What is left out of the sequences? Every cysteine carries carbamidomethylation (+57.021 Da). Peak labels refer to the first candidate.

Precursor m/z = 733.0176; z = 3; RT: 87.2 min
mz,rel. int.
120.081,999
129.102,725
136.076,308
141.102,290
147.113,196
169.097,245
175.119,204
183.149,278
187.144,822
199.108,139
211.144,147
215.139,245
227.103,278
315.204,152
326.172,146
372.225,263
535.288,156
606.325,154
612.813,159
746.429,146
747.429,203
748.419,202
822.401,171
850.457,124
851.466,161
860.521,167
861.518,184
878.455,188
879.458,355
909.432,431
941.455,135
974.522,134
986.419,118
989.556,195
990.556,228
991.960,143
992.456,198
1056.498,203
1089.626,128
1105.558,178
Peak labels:
147.113 → y1
315.204 → y3
372.225 → y4
535.288 → y5
606.325 → y6
822.401 → y8
909.432 → y9
1056.498 → y10
991.960 → y18++
215.139 → b2
129.102 → y1-H2O
187.144 → a2
141.102 → internal PA-CO
169.097 → internal PA
120.081 → imm(F)
136.076 → imm(Y)
992.456 → y18++ isotope
Top hit: TLTSVQDFNLFSSEAYGPAK + a sodium ion in place of a proton (+21.982 Da) (site open) [possible]
Observed mass: 2196.031 Da

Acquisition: The origin of the sample is Dicentrarchus labrax. Sample conditions: material: blood serum. Protease for the digest: trypsin. Note that the instrument was Orbitrap Exploris 480.